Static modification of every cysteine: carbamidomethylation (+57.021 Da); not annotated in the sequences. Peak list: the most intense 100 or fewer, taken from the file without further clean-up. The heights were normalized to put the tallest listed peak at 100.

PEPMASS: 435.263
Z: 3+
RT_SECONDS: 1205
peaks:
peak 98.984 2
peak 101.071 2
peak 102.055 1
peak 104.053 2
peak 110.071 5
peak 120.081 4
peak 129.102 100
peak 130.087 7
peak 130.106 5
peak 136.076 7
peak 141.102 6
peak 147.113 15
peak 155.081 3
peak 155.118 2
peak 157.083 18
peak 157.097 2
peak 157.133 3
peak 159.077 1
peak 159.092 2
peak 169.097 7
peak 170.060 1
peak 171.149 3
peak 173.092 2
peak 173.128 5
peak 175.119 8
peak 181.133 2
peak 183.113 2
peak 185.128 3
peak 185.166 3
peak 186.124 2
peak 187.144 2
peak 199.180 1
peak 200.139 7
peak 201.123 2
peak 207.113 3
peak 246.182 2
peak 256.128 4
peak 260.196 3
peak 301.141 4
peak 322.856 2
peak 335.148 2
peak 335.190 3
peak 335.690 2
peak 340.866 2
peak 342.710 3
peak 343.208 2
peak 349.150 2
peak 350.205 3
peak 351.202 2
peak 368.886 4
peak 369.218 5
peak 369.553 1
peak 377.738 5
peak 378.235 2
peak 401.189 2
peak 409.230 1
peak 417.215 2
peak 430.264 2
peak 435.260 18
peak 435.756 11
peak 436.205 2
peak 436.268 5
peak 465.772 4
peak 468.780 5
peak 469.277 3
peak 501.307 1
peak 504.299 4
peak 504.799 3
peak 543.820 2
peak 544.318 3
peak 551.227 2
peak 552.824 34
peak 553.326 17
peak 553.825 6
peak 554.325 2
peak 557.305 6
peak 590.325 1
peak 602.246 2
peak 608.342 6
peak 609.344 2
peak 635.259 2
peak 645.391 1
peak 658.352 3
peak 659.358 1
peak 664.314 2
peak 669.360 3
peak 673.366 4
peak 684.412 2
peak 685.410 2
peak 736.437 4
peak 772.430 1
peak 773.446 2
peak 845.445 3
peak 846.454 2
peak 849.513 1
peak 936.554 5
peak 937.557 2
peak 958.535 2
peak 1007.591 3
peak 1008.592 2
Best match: AKPASLKGQYIK
Reliability: 0.99
Mods: none | Monoisotopic mass: 1302.7660 Da | Intensity explained: 60% | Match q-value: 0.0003 | Measured neutral mass: 1302.767 Da | Residues the ladder does not order: A1-K2, G8-Y10
Peaks accounted for: [(129.102, "y1-H2O"), (552.824, "y10^2+"), (435.260, "precursor^3+"), (553.326, "y10^2+ isotope"), (147.113, "y1"), (200.139, "b2"), (130.087, "y1-NH3"), (136.076, "immonium Y"), (553.825, "y10^2+ 2nd isotope"), (608.342, "y5"), (369.218, "y10^3+ isotope"), (936.554, "y8"), (130.106, "y1-H2O isotope"), (468.780, "y8^2+"), (256.128, "int(PAS)"), (368.886, "y10^3+"), (504.299, "y9^2+"), (736.437, "y6"), (544.318, "y10-NH3^2+"), (260.196, "y2"), (469.277, "y8^2+ isotope"), (504.799, "y9^2+ isotope"), (1007.591, "y9"), (101.071, "immonium Q"), (183.113, "b2-NH3"), (609.344, "y5 isotope"), (937.557, "y8 isotope"), (543.820, "y10-H2O^2+"), (554.325, "y10^2+ 3rd isotope"), (1008.592, "y9 isotope"), (351.202, "b4-NH3"), (349.150, "int(GQY)"), (849.513, "y7"), (369.553, "y10^3+ 2nd isotope")]

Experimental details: Enzyme used for proteolysis: trypsin.